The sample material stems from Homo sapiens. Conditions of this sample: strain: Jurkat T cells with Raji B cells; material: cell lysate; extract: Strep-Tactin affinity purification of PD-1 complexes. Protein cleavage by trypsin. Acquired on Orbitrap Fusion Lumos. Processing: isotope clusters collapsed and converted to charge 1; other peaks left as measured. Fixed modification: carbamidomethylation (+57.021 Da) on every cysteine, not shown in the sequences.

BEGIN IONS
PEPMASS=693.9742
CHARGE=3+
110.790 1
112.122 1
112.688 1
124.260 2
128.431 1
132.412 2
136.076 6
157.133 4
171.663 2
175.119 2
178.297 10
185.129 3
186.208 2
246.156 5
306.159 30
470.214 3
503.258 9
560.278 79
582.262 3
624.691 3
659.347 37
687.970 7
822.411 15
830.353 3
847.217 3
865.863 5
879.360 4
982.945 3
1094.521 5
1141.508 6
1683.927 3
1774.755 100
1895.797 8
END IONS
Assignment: no peptide assigned